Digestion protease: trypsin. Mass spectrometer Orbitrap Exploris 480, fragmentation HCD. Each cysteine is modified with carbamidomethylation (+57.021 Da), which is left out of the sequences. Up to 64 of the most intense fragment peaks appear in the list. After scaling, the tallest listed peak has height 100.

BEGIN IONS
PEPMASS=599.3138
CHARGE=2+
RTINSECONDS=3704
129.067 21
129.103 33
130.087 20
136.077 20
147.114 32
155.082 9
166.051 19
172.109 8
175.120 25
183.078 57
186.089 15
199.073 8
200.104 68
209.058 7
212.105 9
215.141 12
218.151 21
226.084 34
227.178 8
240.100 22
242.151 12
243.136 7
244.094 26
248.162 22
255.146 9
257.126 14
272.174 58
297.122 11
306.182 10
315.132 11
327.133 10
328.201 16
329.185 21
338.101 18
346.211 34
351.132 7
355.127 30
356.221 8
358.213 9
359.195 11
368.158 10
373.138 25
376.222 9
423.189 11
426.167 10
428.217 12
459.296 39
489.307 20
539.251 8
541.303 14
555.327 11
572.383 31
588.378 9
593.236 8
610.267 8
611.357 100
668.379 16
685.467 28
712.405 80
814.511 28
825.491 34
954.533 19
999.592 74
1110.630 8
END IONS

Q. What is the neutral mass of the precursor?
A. From (m/z − 1.00728) × 2 we get 1196.613 Da.

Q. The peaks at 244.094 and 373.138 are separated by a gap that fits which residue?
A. A residue mass of 129.043, that of glutamate (E), matches the observed gap of 129.044.

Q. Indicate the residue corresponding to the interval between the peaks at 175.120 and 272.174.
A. Difference 97.054, in line with proline (P) (residue mass 97.053).

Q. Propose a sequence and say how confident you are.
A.
#1 ENEITPLEPR 0.99

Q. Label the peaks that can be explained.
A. y5 611.357 | y6 712.405 | y2 272.174 | b2-H2O 226.084 | y7 825.491 | b3-H2O 355.127 | b2 244.094 | b3 373.138 | y1 175.120 | y8 954.533 | y5(2+) 306.182 | y2-NH3 255.146

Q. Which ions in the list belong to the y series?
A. y1, y2, y5, y6, y7 and y8.

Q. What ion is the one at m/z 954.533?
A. Ion y8 is the peak at m/z 954.533: the last 8 residues (EITPLEPR), charge 1+.